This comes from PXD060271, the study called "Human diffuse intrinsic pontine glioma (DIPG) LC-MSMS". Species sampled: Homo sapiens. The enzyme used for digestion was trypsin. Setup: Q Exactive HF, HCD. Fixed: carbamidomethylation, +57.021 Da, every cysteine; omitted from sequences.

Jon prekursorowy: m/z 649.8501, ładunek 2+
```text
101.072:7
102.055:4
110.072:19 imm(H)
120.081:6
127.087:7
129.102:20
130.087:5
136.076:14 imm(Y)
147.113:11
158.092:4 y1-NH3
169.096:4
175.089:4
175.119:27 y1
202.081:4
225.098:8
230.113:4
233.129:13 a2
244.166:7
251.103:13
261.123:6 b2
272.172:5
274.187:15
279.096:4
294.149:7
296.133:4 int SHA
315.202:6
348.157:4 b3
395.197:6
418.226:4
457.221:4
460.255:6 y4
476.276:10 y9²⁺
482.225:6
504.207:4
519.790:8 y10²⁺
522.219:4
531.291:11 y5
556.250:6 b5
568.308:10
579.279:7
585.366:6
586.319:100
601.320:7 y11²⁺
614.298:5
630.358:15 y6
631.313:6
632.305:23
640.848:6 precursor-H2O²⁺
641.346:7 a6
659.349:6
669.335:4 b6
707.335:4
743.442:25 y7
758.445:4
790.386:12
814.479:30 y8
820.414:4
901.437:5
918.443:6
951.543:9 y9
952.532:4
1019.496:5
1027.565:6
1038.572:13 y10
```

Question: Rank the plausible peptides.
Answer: {"PYSHALVAGIDR": 0.99}